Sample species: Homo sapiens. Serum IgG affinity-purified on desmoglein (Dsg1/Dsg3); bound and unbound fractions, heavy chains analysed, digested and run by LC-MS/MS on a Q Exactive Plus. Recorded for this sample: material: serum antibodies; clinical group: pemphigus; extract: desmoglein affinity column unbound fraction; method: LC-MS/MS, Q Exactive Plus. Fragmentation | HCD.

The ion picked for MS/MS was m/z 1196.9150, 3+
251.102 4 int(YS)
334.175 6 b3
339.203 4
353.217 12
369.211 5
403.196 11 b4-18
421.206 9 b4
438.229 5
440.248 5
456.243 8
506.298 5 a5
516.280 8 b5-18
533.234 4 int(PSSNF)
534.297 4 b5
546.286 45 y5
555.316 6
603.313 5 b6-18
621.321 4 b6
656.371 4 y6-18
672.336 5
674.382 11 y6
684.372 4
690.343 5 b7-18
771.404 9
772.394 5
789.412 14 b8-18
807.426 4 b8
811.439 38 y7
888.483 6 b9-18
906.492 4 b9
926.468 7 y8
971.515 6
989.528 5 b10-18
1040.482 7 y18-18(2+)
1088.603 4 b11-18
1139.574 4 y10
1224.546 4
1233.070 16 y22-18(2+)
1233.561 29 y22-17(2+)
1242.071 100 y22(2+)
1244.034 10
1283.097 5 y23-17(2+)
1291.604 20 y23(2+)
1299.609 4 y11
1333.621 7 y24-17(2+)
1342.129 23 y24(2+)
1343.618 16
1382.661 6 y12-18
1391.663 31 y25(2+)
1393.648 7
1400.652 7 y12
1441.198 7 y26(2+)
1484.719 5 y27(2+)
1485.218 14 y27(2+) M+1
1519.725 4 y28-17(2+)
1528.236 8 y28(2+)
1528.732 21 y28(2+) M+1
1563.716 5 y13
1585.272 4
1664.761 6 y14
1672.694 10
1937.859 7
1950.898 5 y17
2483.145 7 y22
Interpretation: GLYSLSSVVTVPSSNFGTQTYTC(+57.02)NVDHKPSNTK (prob. 0.99)
PTMs: carbamidomethylation on C23; Molecular formula: C155H242N42O54S; Precursor mass error: +0.8 ppm; Matched intensity: 80%; Cleavages seen: 19 of 32; Protein: Immunoglobulin heavy constant gamma 2 (IGHG2, P01859); Species: Homo sapiens; Measured neutral mass: 3587.723 Da; Order taken from the database: G1-Y3, P12-F16, G17-Q19, N24-V25, P29-K33